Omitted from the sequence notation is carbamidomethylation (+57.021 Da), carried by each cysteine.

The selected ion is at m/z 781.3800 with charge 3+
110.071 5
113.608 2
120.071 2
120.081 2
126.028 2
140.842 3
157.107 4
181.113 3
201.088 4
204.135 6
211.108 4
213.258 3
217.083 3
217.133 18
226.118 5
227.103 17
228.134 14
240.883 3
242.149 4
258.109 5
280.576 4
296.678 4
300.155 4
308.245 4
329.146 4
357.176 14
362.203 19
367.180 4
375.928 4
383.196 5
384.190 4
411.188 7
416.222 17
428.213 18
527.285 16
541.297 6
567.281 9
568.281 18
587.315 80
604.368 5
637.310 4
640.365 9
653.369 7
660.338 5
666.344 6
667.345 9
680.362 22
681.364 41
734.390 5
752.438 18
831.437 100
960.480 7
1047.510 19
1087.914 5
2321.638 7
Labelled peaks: 204.135 -> y2+, 362.203 -> y4+, 587.315 -> y6+, 734.390 -> y7+, 831.437 -> y8+, 416.222 -> y8++, 960.480 -> y9+, 1047.510 -> y10+, 637.310 -> y12++, 228.134 -> b2+, 357.176 -> b3+, 428.213 -> b4+, 527.285 -> b5+, 640.365 -> b6+, 211.108 -> b2-NH3+, 411.188 -> b4-NH3+, 201.088 -> int. EA, 217.083 -> int. ES, 226.118 -> int. PQ, 227.103 -> int. PE, 242.149 -> int. LQ, 258.109 -> int. QE, 300.155 -> int. EAV, 329.146 -> int. QEA, 384.190 -> int. PQSA, 120.081 -> F immonium
Top hit: VQEAVLQEDGPESEPFPQSAGK [99%]
Mods: none | Calculated monoisotopic mass: 2341.1074 Da | Share of listed intensity explained: 63% | Bond coverage: 13 of 21 | Source protein: Zinc finger and SCAN domain-containing protein 2 (ZSCAN2, Q7Z7L9) | Location: 41-62 | Taxon: Homo sapiens | Order taken from the database: V1-Q2, Q7-G10, P11-E12, P17-Q18, S19-A20, G21-K22

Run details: Sample from Homo sapiens. Peptides were fragmented with HCD.